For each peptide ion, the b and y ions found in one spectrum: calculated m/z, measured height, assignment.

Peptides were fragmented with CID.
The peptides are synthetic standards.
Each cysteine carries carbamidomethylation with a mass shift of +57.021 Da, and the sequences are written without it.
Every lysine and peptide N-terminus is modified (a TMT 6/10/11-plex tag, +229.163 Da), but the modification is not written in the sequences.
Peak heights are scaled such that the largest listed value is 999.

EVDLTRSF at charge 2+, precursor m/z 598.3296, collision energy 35
253.118	40	y2
359.213	120	b1
409.219	40	y3
458.281	140	b2
472.274	280	b6²⁺
510.267	30	y4
515.790	230	b7²⁺
573.308	999	b3
623.351	809	y5
686.392	150	b4
738.378	70	y6
787.440	110	b5
837.446	110	y7

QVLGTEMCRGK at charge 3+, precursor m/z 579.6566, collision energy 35
295.203	20	y3²⁺
358.229	290	b1
375.218	30	y4²⁺
376.276	190	y1
433.297	619	y2
440.738	999	y5²⁺
457.297	260	b2
505.260	50	y6²⁺
555.784	70	y7²⁺
584.294	30	y8²⁺
627.403	110	b4
640.836	480	y9²⁺
652.836	190	b9²⁺
681.347	90	b10²⁺
690.370	919	y10²⁺
728.450	120	b5
749.429	20	y4
857.493	470	b6
880.469	20	y5
988.534	80	b7
1009.512	20	y6
1148.564	20	b8
1167.581	30	y8
1280.665	10	y9
1379.734	10	y10

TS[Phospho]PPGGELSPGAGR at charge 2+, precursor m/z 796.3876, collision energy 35
303.178	10	y3
331.218	20	b1
457.252	60	y5
498.216	120	b2
499.257	20	y11²⁺
544.284	40	y6
547.783	10	y12²⁺
657.368	70	y7
692.322	10	b4
749.343	30	b5
843.432	10	y9
900.453	70	y10
935.407	30	b7
997.506	20	y11
1048.491	20	b8
1094.559	999	y12
1135.523	20	b9
1417.656	20	b13

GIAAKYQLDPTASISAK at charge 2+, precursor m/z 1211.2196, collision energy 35
376.276	50	y1
400.276	10	b2
447.313	30	y2
471.313	20	b3
534.345	90	y3
542.350	10	b4
647.429	30	y4
652.411	10	b8²⁺
709.924	100	b9²⁺
734.461	60	y5
805.498	40	y6
844.493	20	b12²⁺
888.009	30	b13²⁺
899.608	120	b5
906.546	10	y7
940.548	30	y13²⁺
976.067	40	y14²⁺
988.067	20	b15²⁺
1003.599	979	y8
1011.585	40	y15²⁺
1023.585	20	b16²⁺
1062.671	80	b6
1068.127	10	y16²⁺
1118.625	80	y9
1190.730	120	b7
1231.710	30	y10
1303.814	90	b8
1359.768	40	y11
1418.841	999	b9
1522.831	70	y12
1616.941	20	b11
1687.978	30	b12
1775.010	20	b13
1880.089	20	y13
1888.094	20	b14
1951.126	10	y14
1975.126	10	b15

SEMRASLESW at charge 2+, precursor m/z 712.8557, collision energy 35
205.097	20	y1
292.129	110	y2
317.202	100	b1
402.715	80	b5²⁺
424.717	20	y7²⁺
446.245	589	b2
490.237	20	y8²⁺
502.773	230	b7²⁺
534.256	20	y4
554.758	70	y9²⁺
567.295	999	b8²⁺
577.285	70	b3
610.811	689	b9²⁺
621.288	340	y5
692.325	70	y6
733.386	80	b4
804.424	40	b5
848.426	40	y7
891.456	40	b6
979.467	549	y8
1004.540	90	b7
1108.509	70	y9
1133.582	130	b8
1220.614	50	b9

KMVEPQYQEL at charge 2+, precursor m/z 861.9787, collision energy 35
389.203	20	y3
522.320	20	b5²⁺
552.266	20	y4
586.349	280	b6²⁺
587.428	60	b1
667.881	310	b7²⁺
718.469	90	b2
731.910	679	b8²⁺
777.378	200	y6
796.431	999	b9²⁺
817.537	140	b3
906.420	10	y7
946.580	569	b4
1171.691	80	b6
1334.754	100	b7
1462.813	20	b8

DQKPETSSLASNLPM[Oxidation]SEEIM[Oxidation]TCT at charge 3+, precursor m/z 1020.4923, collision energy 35
345.197	20	b1
381.144	10	y3
415.760	30	b3²⁺
528.179	20	y4
528.808	10	b5²⁺
579.332	20	b6²⁺
622.848	30	b7²⁺
641.263	10	y5
666.364	40	b8²⁺
722.906	170	b9²⁺
758.425	210	b10²⁺
770.306	20	y6
801.941	80	b11²⁺
858.962	310	b12²⁺
915.504	999	b13²⁺
927.566	50	b4
964.030	20	b14²⁺
986.381	30	y8
1037.548	40	b15²⁺
1081.064	10	b16²⁺
1145.585	130	b17²⁺
1210.107	80	b18²⁺
1230.469	240	y10
1266.649	270	b19²⁺
1331.721	20	b8
1340.167	140	b20²⁺
1343.553	60	y11
1358.140	10	y22²⁺
1390.690	70	b21²⁺
1457.596	20	y12
1544.628	40	y13
1615.665	20	y14

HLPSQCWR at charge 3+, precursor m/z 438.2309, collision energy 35
175.119	20	y1
240.660	40	b2²⁺
289.187	30	b3²⁺
325.147	10	y4²⁺
332.703	80	b4²⁺
361.198	40	y2
367.229	380	b1
368.663	60	y5²⁺
396.732	40	b5²⁺
417.190	999	y6²⁺
473.732	140	y7²⁺
476.747	30	b6²⁺
480.313	679	b2
521.229	140	y3
649.287	130	y4
664.398	20	b4
736.320	120	y5
833.372	90	y6

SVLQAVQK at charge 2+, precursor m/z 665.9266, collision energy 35
317.202	230	b1
376.276	356	y1
401.753	22	y5²⁺
416.271	374	b2
458.295	17	y6²⁺
504.334	434	y2
507.829	4	y7²⁺
529.355	426	b3
603.403	334	y3
657.413	999	b4
674.440	387	y4
728.450	387	b5
802.498	387	y5
827.519	387	b6
915.582	404	y6
955.577	230	b7
1014.651	135	y7

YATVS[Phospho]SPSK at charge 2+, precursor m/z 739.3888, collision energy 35
324.200	50	y4²⁺
376.276	480	y1
393.234	300	b1
407.699	20	y5²⁺
457.233	30	y6²⁺
463.308	170	y2
464.271	260	b2
543.276	170	y8²⁺
560.361	529	y3
565.318	320	b3
647.393	999	y4
664.387	549	b4
814.391	250	y5
831.385	70	b5
913.459	110	y6
918.417	90	b6
1014.507	50	y7
1015.470	130	b7
1085.544	80	y8
1102.502	70	b8

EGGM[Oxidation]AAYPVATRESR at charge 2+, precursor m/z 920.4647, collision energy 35
262.151	79	y2
359.213	105	b1
391.194	53	y3
547.295	26	y4
691.328	26	b5
719.379	53	y6
741.362	999	y14²⁺
762.365	79	b6
818.448	53	y7
833.409	210	b14²⁺
925.429	79	b7
1078.564	79	y9
1121.550	53	b9
1149.601	53	y10
1192.587	26	b10
1220.638	79	y11
1481.717	79	y14
1578.778	368	b13
1665.810	105	b14

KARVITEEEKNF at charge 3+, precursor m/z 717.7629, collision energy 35
280.129	62	y2
294.218	62	b1²⁺
329.736	31	b2²⁺
407.787	187	b3²⁺
457.321	62	b4²⁺
513.863	94	b5²⁺
563.285	62	y7²⁺
564.387	94	b6²⁺
587.428	281	b1
619.827	500	y8²⁺
628.908	624	b7²⁺
637.387	375	y3
658.465	219	b2
669.361	999	y9²⁺
693.429	624	b8²⁺
747.412	62	y10²⁺
757.951	343	b9²⁺
766.430	437	y4
782.930	94	y11²⁺
814.566	62	b3
895.472	375	y5
913.635	31	b4
936.580	62	b10²⁺
993.601	62	b11²⁺
1024.515	125	y6
1026.719	31	b5
1125.562	125	y7
1238.647	62	y8
1256.809	31	b7
1337.715	62	y9
1514.894	31	b9